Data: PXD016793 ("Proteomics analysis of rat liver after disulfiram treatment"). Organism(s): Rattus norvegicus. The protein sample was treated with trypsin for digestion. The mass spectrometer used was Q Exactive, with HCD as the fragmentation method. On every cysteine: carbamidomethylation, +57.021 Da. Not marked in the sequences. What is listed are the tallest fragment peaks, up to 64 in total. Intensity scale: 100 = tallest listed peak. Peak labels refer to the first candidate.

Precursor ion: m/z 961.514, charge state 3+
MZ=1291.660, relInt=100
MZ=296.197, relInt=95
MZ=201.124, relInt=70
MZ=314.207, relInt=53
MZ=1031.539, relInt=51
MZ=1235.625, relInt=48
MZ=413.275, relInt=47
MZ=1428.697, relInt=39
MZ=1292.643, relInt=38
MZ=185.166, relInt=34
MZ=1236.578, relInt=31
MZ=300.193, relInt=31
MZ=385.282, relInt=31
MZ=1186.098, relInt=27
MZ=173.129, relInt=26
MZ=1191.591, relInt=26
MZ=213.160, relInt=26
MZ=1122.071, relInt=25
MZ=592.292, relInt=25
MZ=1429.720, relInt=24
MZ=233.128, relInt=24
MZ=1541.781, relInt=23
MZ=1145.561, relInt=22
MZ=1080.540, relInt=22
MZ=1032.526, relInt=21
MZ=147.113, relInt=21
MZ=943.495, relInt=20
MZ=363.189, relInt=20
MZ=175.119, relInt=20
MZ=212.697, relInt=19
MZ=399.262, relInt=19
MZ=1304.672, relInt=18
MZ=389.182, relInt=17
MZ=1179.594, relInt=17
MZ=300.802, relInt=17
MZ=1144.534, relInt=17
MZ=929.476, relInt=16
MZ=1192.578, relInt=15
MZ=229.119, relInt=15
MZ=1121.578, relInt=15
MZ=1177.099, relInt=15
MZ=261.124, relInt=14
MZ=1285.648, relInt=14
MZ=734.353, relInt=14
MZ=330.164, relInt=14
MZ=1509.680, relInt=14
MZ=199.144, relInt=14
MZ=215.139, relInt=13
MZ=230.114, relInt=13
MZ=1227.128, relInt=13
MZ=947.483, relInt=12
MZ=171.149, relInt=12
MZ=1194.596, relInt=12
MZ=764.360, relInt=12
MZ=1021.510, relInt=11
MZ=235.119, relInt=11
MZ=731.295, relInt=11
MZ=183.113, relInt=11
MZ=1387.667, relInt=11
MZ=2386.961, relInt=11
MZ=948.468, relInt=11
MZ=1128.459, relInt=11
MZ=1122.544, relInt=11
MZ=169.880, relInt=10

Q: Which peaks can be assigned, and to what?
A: y1 (147.113), y3 (363.189), y5 (592.292), y9 (1031.539), y10 (1194.596), y11 (1291.660), y12 (1428.697), y13 (1541.781), y17(2+) (1021.510), y19(2+) (1121.578), y20(2+) (1186.098), y21(2+) (1235.625), b2 (201.124), b3 (314.207), b4 (413.275), y20-18(2+) (1177.099), y21-17(2+) (1227.128), b2-18 (183.113), b3-18 (296.197), a2 (173.129), a4 (385.282), int VV-28 (171.149), int IV-28 (185.166), int VV (199.144), int IV (213.160), int IT (215.139), int VE (229.119), int TQ (230.114), int PY-28 (233.128), int HP (235.119), int PY (261.124), int SIV (300.193), int VET (330.164), int SIVV (399.262), y19(2+) isotope (1122.071)

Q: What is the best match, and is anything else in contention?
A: {"ISIVVETVYTHVLHPYPTQITQSEK": 0.99}

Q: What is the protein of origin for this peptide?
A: Dolichyl-diphosphooligosaccharide--protein glycosyltransferase subunit 1 (Rpn1, P07153), residues 125 to 149.

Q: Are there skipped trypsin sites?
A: No site was missed.

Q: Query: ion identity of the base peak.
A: m/z 1291.660 = y11; the last 11 residues (PYPTQITQSEK), charge 1+.

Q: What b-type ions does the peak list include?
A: b2, b3 and b4.